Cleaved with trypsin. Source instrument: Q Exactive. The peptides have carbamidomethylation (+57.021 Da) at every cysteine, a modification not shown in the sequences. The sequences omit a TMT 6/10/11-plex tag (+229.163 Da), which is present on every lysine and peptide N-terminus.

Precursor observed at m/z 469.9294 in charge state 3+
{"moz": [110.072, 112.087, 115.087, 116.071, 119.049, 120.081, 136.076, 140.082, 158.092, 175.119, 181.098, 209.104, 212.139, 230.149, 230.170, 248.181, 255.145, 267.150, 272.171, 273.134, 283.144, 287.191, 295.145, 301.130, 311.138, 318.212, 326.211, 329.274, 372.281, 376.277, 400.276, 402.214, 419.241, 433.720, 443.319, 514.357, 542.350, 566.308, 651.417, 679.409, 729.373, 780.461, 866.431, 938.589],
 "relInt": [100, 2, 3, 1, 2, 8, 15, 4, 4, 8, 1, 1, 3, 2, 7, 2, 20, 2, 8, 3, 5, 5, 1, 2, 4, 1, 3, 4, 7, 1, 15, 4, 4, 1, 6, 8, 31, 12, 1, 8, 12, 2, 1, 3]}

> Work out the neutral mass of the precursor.
That works out to 1406.766 Da: (m/z − 1.00728) × 3.

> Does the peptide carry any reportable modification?
Nope.

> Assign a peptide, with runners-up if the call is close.
GLAAHYFFPR (99%)

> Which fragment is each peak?
110.072: Imm-H, 542.350: b(4), 255.145: y(2)-NH3, 400.276: b(2), 136.076: Imm-Y, 729.373: y(5), 566.308: y(4), 679.409: b(5), 272.171: y(2), 514.357: a(4), 175.119: y(1), 120.081: Imm-F, 230.170: tag ion, 372.281: a(2), 443.319: a(3), 287.191: b(1), 283.144: int. YF-CO, 419.241: y(3), 402.214: y(3)-NH3, 311.138: int. YF, 158.092: y(1)-NH3, 273.134: int. HY-CO, 112.087: Imm-R-NH3, 267.150: int. FF-CO, 301.130: int. HY, 209.104: int. AH, 651.417: a(5), 866.431: y(6), 295.145: int. FF, 433.720: y(6)²⁺

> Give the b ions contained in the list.
b1, b2, b4 and b5.

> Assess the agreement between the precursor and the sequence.
With a calculated m/z of 469.9293, the error comes to +0.1 ppm.

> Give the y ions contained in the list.
y1, y2, y3, y4, y5 and y6.

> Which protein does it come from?
AP-3 complex subunit beta-1 (AP3B1, O00203), residues 881 to 890.